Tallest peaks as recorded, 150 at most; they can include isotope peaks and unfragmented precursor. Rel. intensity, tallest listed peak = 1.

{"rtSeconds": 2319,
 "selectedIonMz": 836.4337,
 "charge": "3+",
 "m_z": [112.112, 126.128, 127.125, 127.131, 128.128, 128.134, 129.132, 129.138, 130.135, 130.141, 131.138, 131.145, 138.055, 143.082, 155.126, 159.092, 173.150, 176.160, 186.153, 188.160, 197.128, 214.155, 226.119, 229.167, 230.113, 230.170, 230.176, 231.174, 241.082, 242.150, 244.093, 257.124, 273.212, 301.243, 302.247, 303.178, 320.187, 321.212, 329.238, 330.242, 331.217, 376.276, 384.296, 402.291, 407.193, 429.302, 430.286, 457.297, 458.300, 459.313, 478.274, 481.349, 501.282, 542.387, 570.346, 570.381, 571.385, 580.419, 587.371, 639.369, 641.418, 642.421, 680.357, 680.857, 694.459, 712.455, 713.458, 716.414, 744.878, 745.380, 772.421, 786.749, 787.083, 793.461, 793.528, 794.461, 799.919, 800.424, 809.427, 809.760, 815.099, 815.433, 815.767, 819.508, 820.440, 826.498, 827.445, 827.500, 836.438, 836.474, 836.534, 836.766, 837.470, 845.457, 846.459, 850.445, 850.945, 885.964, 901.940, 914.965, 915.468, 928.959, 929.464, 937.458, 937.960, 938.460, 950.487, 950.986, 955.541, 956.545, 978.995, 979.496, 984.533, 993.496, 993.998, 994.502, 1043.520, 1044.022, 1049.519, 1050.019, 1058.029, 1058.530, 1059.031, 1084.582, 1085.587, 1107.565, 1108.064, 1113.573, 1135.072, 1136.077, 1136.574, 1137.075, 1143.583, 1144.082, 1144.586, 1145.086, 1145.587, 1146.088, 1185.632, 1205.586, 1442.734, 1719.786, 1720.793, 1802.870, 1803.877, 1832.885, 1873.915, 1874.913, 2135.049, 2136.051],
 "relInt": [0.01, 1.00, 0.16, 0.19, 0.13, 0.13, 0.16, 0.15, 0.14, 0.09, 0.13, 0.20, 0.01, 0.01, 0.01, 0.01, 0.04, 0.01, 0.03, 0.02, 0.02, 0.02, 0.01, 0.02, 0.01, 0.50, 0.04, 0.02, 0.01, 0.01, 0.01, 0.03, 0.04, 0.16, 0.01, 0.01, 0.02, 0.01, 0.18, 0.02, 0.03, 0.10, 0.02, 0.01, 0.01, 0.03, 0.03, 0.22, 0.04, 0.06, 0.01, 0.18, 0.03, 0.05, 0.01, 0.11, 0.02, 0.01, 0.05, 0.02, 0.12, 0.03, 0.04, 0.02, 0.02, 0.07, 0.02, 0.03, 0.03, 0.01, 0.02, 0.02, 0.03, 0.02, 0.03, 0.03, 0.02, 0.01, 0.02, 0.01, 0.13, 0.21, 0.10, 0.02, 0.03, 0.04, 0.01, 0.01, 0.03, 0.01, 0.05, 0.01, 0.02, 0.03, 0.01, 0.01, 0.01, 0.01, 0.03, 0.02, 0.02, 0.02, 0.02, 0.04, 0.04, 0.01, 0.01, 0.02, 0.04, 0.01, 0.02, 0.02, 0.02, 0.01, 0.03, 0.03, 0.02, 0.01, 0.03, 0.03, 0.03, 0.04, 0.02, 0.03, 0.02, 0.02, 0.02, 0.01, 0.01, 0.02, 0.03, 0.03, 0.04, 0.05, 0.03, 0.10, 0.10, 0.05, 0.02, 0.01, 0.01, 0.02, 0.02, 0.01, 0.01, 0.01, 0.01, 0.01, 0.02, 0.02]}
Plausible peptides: {"(+229.16)-VQIAANEETQEREEQM(+15.99)K(+229.16)": "99%"}
PTMs: a TMT 6/10/11-plex tag on the N-terminus, oxidation on M16 and a TMT 6/10/11-plex tag on K17
Formula: C98[13C]8H177N27[15N]2O38S
Monoisotopic mass: 2506.2739 Da
Precursor error: +2.1 ppm
Intensity explained: 68%
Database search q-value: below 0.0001
Protein match: Nuclear autoantigenic sperm protein (NASP, P49321)
Position in protein: 456-472
Taxon: Homo sapiens
Observed mass: 2506.279 Da
Order taken from the database: Q10-E11, Q15-M16
Peak annotations: tag reporter (126.128); intact tag (230.170); b2 (457.297); p-CH4SO+++ isotope (815.433); tag reporter (131.145); tag reporter (127.131); b1 (329.238); tag reporter (127.125); a1 (301.243); tag reporter (129.132); tag reporter (129.138); tag reporter (130.135); tag reporter (128.128); tag reporter (128.134); tag reporter (131.138); p-CH4SO+++ (815.099); b4 (641.418); b3 (570.381); y1 (376.276); p-CH4SO+++ 2nd isotope (815.767); tag reporter (130.141); b5 (712.455); y2-CH4SO (459.313); y3-CH4SO (587.371); a3 (542.387); b6 (826.498); b2 isotope (458.300); b7 (955.541); y4-CH4SO (716.414); internal AAN (257.124); y5-CH4SO (845.457); b8 (1084.582); a2 (429.302); b4 isotope (642.421); b14++ isotope (929.464); intact tag isotope (231.174); b8 isotope (1085.587); b3 isotope (571.385); b14++ (928.959); b1 isotope (330.242); b5 isotope (713.458); b12++ (799.919); b9 (1185.632); b12++ isotope (800.424); a1 isotope (302.247); y14-CH4SO isotope (1874.913); y14-CH4SO (1873.915); y5-CH4SO isotope (846.459); y13-CH4SO isotope (1803.877); b6 isotope (827.500); b11 (1442.734); y13-CH4SO (1802.870); b7 isotope (956.545)

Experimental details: Taxonomy: Homo sapiens. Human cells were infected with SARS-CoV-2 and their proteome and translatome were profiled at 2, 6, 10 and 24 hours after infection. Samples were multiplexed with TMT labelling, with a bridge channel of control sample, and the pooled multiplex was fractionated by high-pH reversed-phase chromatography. Conditions of this sample: run type: fraction series; material: cells; fraction: 2. Protease for the digest: trypsin. Acquired on Q Exactive HF with HCD.